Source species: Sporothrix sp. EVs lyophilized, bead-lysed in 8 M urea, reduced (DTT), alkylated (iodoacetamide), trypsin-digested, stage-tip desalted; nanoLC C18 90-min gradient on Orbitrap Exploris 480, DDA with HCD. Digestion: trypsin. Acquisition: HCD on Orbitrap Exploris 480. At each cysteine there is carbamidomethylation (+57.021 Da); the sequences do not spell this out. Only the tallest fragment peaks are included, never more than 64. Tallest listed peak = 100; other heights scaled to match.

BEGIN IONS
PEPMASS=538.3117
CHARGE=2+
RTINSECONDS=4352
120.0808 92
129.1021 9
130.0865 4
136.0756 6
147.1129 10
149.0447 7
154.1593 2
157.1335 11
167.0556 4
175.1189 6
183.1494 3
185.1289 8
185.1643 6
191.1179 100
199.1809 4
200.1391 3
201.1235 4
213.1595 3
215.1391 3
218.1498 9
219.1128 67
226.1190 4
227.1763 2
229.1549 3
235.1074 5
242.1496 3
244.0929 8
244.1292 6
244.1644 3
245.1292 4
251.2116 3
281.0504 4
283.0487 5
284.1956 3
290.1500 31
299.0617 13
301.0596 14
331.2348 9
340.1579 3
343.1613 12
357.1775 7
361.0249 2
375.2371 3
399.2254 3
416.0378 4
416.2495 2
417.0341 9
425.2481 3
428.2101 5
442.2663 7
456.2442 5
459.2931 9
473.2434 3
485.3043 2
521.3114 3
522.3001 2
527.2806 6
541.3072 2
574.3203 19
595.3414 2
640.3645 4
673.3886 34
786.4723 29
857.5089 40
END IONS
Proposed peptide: AFALVDQLAK, 99%
PTMs: none; Precursor mass error: +1.4 ppm; Share of listed intensity explained: 78%; Bonds covered: 8 of 9; Protein match: Peroxisomal membrane protein PEX14 (PEX14, A0ABP0BEC1); Observed mass: 1074.609 Da; Order not shown by the fragments: A1-F2
Fragment annotation:
m/z 191.1179: a2+
m/z 120.0808: Imm-F
m/z 219.1128: b2+
m/z 857.5089: y8+
m/z 673.3886: y6+
m/z 290.1500: b3+
m/z 786.4723: y7+
m/z 574.3203: y5+
m/z 343.1613: internal VDQ
m/z 157.1335: internal AL-CO
m/z 147.1129: y1+
m/z 459.2931: y4+
m/z 331.2348: y3+
m/z 129.1021: y1-H2O+
m/z 218.1498: y2+
m/z 244.0929: internal DQ
m/z 185.1289: internal AL
m/z 357.1775: internal DQL
m/z 442.2663: y4-NH3+
m/z 185.1643: internal LV-CO
m/z 456.2442: internal LVDQ
m/z 130.0865: y1-NH3+
m/z 201.1235: y2-NH3+
m/z 399.2254: internal ALVD
m/z 213.1595: internal LV
m/z 284.1956: internal ALV
m/z 200.1391: y2-H2O+
m/z 242.1496: internal QL